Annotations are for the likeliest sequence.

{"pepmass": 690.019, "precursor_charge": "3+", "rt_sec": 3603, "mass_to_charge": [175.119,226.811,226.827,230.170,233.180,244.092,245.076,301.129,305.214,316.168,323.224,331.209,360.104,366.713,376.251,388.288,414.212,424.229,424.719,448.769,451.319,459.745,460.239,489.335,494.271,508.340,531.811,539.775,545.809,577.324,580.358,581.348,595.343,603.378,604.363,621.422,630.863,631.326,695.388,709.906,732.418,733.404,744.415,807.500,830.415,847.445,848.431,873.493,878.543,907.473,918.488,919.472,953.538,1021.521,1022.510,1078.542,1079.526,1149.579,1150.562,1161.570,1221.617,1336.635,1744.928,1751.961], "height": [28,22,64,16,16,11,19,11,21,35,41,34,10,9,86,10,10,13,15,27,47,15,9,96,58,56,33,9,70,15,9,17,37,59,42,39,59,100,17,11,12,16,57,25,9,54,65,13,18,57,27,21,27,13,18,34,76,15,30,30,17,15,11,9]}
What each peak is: {"y1": 175.12, "y3": 331.21, "y4": 494.27, "y5": 631.33, "y5^2+": 316.17, "y6": 744.42, "y7": 907.47, "y8": 1022.51, "y9": 1079.53, "y10": 1150.56, "y12": 1336.64, "b1": 376.25, "b2": 489.34, "b3": 603.38, "b4": 732.42, "b5": 847.45, "b6": 918.49, "b9": 1161.57, "b5-NH3": 830.42, "NE internal": 244.09, "ED internal": 245.08, "HY internal": 301.13, "YIH internal": 414.21, "cleaved tag": 305.21}
Top candidate: (+304.21)-AINEDAAGN(+0.98)YIHYGVR
Match probability: 0.80
Also possible: (+304.21)-AIN(+0.98)EDAAGNYIHYGVR, 0.10
The peaks do not settle the modification site.

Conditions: The digestion used trypsin. Recorded on Orbitrap Fusion Lumos.